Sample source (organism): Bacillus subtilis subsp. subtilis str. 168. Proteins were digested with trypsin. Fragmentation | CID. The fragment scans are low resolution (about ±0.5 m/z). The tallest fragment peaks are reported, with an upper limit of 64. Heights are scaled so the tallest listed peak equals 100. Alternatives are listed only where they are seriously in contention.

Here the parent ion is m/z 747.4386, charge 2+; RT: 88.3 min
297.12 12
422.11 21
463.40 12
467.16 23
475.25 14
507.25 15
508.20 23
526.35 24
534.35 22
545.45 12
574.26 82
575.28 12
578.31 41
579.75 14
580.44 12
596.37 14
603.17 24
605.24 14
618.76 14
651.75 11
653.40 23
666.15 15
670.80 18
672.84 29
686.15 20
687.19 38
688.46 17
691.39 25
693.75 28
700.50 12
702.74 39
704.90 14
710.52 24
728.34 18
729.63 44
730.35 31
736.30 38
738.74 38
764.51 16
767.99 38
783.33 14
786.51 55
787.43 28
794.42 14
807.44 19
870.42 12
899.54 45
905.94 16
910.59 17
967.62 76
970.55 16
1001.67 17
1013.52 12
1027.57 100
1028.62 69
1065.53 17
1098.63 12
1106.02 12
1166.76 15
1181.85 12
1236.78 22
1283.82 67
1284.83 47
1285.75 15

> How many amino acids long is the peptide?
Its length is 15 residues.

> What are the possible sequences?
PIANAGALVLNEALK, 0.99

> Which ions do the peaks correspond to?
574.26 y5 | 687.19 y6 | 786.51 y7 | 899.54 y8 | 970.55 y9 | 1027.57 y10 | 1098.63 y11 | 1283.82 y13 | 467.16 b5 | 807.44 b9 | 507.25 b6-NH3 | 578.31 b7-NH3 | 691.39 b8-NH3 | 738.74 p-H2O^2 | 575.28 y5 13C | 787.43 y7 13C | 1028.62 y10 13C | 1284.83 y13 13C

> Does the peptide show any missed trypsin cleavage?
No missed cleavages.

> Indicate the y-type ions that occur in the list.
y5, y6, y7, y8, y9, y10, y11 and y13.

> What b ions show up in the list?
b5 and b9.